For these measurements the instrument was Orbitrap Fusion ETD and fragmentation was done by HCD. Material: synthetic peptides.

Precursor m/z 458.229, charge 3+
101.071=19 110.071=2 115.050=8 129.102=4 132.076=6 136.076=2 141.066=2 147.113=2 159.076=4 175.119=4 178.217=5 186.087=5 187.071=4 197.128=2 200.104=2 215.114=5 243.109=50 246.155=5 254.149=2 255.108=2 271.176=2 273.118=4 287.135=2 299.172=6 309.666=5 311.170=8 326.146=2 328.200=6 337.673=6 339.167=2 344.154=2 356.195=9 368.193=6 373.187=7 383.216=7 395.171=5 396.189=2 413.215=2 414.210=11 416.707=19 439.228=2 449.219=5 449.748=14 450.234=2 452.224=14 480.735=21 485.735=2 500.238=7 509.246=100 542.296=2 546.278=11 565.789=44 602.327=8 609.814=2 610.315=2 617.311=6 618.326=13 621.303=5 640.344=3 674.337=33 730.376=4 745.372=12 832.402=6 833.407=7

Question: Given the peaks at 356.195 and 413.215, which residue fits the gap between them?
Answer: The gap comes to 57.020. The residue that fits is glycine (G), residue mass 57.021.

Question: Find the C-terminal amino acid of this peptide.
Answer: Arginine, i.e. R.

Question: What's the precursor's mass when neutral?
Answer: Result 1371.665 Da; calc: (m/z − 1.00728) × 3.

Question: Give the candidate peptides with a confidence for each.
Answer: GGQLGGASAGAYHAR (99%)

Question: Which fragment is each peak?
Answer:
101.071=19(imm(Q)) 110.071=2(imm(H)) 115.050=8(b2) 129.102=4(?) 132.076=6(?) 136.076=2(imm(Y)) 141.066=2(internal-AS-H2O) 147.113=2(?) 159.076=4(internal-AS) 175.119=4(y1) 178.217=5(?) 186.087=5(internal-GQ) 187.071=4(?) 197.128=2(?) 200.104=2(internal-AGA) 215.114=5(a3) 243.109=50(b3) 246.155=5(y2) 254.149=2(?) 255.108=2(?) 271.176=2(?) 273.118=4(internal-GGAS) 287.135=2(internal-GASA) 299.172=6(internal-GQL) 309.666=5(?) 311.170=8(?) 326.146=2(?) 328.200=6(a4) 337.673=6(y6^2) 339.167=2(b4-NH3) 344.154=2(?) 356.195=9(b4) 368.193=6(?) 373.187=7(y7^2) 383.216=7(y3) 395.171=5(?) 396.189=2(b5-NH3) 413.215=2(b5) 414.210=11(?) 416.707=19(y8^2) 439.228=2(y14^3) 449.219=5(?) 449.748=14(?) 450.234=2(?) 452.224=14(y9^2) 480.735=21(y10^2) 485.735=2(?) 500.238=7(y11-H2O^2) 509.246=100(y11^2) 542.296=2(?) 546.278=11(y4) 565.789=44(y12^2) 602.327=8(?) 609.814=2(?) 610.315=2(?) 617.311=6(y5) 618.326=13(?) 621.303=5(y13-NH3^2) 640.344=3(?) 674.337=33(y6) 730.376=4(?) 745.372=12(y7) 832.402=6(y8) 833.407=7(?)